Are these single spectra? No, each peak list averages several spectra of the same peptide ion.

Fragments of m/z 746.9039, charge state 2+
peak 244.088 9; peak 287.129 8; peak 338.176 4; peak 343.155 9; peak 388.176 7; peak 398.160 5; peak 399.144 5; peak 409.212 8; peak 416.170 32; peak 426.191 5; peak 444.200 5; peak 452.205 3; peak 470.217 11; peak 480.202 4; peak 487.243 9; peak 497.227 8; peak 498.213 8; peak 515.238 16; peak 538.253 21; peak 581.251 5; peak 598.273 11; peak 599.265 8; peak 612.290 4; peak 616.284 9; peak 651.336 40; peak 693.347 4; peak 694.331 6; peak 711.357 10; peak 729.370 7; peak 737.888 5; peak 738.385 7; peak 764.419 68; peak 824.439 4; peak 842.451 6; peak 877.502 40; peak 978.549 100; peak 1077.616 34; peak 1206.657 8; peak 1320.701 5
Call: TANEVTILIEAYR (0.99)
Modifications: none; Calculated mass: 1491.7933 Da; Share of listed intensity explained: 92%; Bonds covered: 10 of 12; Order taken from the database: T1-A2, Y12-R13
Fragment ions: y2 338.18, y3 409.21, y4 538.25, y5 651.34, y6 764.42, y7 877.50, y8 978.55, y9 1077.62, y10 1206.66, y11 1320.70, b3 287.13, b4 416.17, b5 515.24, b6 616.28, b7 729.37, b8 842.45, b4-18 398.16, b4-17 399.14, b5-18 497.23, b5-17 498.21, b6-18 598.27, b6-17 599.27, b7-18 711.36, b8-18 824.44, a4 388.18, a5 487.24, precursor-18^2 737.89, precursor-17^2 738.39, int NE 244.09, int NEV 343.16, int NEVT 444.20

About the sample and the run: The biological material was derived from Zea mays. Fragmentation type: CID.